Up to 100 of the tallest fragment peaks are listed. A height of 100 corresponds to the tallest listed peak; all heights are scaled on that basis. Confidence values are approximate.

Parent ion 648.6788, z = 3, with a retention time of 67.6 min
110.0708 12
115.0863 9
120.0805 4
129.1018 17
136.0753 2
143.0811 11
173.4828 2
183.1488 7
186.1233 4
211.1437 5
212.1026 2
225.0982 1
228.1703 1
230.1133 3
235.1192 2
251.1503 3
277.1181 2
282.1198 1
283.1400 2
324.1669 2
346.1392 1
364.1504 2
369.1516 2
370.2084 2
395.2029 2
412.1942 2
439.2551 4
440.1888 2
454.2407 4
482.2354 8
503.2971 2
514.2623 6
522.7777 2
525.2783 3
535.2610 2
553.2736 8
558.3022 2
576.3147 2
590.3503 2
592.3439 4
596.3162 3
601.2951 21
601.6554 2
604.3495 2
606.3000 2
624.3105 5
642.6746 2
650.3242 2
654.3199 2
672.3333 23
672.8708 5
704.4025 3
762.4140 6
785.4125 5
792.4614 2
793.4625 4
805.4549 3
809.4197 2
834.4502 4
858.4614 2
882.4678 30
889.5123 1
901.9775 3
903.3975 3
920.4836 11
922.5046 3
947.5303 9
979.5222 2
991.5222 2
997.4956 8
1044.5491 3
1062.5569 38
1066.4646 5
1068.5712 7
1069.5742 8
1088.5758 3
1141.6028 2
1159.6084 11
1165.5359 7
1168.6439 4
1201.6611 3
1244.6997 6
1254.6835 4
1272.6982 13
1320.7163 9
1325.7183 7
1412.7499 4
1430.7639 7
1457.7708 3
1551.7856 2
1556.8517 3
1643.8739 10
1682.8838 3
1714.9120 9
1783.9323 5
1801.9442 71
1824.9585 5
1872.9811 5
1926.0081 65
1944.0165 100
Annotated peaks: immonium H = 110.0708, a2 = 115.0863, b2 = 143.0811, internal-PL-CO = 183.1488, internal-PL = 211.1437, b3-H2O = 212.1026, internal-SH = 225.0982, b3 = 230.1133, internal-HP = 235.1192, internal-HL = 251.1503, internal-GSH = 282.1198, b4-H2O = 283.1400, internal-SVH = 324.1669, internal-SGSH = 369.1516, y3 = 370.2084, internal-ASVH = 395.2029, internal-PLID = 439.2551, y5 = 514.2623, b11-H2O++ = 522.7777, a7 = 596.3162, y6 = 601.2951, b7-H2O = 606.3000, b7 = 624.3105, p-H2O+++ = 642.6746, y7-H2O = 654.3199, y7 = 672.3333, y8 = 785.4125, b9 = 834.4502, y9 = 882.4678, b10 = 947.5303, y10 = 997.4956, b11-H2O = 1044.5491, b11 = 1062.5569, b12-H2O = 1141.6028, b12 = 1159.6084, a13 = 1244.6997, b13-H2O = 1254.6835, b13 = 1272.6982, y13 = 1320.7163, b14-H2O = 1325.7183, b15-H2O = 1412.7499, b15 = 1430.7639, y14 = 1457.7708, y15 = 1556.8517, y16 = 1643.8739, y17 = 1714.9120, y18-H2O = 1783.9323, y18 = 1801.9442, b19 = 1824.9585, y19 = 1872.9811, p = 1944.0165
Best candidate: AASASVHPLIDPLASGSHLT
Est. probability: 99%
Mods: none | Formula: C85H138N24O28 | Calculated monoisotopic mass: 1943.0112 Da | Precursor mass error: +1.7 ppm | Explained intensity: 68% | Cleavages seen: 16 of 19 | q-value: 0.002 | From protein: Atrophin-1 (ATN1, P54259) | Neutral mass: 1943.015 Da
Probably co-isolated: KVFESIGKFGLA, charge 2, m/z 648.37; its peaks: b2 = 228.1703, y6 = 592.3439, b6 = 704.4025, y8 = 792.4614, b8 = 889.5123, y10 = 1068.5712

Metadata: The sample was prepared from Homo sapiens. The study characterises the HLA class I immunopeptidome of an Ewing sarcoma cell line expressing HLA-A*02:01 to find presented epitopes of the tumour-associated antigen LOXHD1. Cells were analysed before and after interferon gamma exposure, and the eluted peptides were fractionated into pools before LC-MS. Conditions of this sample: run type: fraction series; strain: SK-N-MC expressing HLA-A*02:01; material: cells; health: Ewing sarcoma; treatment: untreated; extract: HLA class I peptides (bb7.2 immunoprecipitation); fraction: 5. Which protease was used? None; the peptides were measured undigested. Data acquired on Orbitrap Fusion.